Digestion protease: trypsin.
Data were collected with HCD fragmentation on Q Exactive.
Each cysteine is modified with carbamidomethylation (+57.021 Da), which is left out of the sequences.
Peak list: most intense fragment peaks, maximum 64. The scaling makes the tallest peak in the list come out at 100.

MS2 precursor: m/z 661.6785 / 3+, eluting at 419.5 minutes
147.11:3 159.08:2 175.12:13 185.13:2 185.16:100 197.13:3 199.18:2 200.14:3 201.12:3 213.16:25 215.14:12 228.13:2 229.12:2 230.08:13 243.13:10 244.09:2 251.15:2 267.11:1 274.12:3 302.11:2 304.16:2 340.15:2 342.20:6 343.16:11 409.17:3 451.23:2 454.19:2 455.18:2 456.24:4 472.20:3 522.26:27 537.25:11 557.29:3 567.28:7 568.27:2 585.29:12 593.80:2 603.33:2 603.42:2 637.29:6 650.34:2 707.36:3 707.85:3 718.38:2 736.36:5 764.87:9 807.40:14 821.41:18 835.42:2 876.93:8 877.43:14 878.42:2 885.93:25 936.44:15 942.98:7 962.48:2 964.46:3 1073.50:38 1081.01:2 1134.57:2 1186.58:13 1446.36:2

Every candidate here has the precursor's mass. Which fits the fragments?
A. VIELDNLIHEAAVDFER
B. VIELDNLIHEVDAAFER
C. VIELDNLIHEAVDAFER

Option C. A count of matched b and y ions gives 17 for A, 17 for B and 19 for C.

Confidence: 99%
Assigned peaks: 185.16 (a2), 1073.50 (y9), 522.26 (y4), 213.16 (b2), 885.93 (y15²⁺), 821.41 (y14²⁺), 936.44 (y8), 877.43 (y15-H2O²⁺ iso1), 807.40 (y7), 175.12 (y1), 1186.58 (y10), 230.08 (DN internal), 215.14 (IE-CO internal), 585.29 (y10-NH3²⁺), 537.25 (y9²⁺), 343.16 (LDN internal), 243.13 (IE internal), 764.87 (y13²⁺), 876.93 (y15-H2O²⁺), 342.20 (b3), 637.29 (y5), 736.36 (y6), 456.24 (LDNL internal), 472.20 (ELDN internal), 707.85 (y12²⁺ iso1), 201.12 (LD-CO internal), 200.14 (NL-CO internal), 707.36 (y12²⁺), 593.80 (y10²⁺), 451.23 (y3), 229.12 (LD internal), 304.16 (y2), 650.34 (y11²⁺), 251.15 (IH internal), 228.13 (NL internal), 267.11 (HE internal)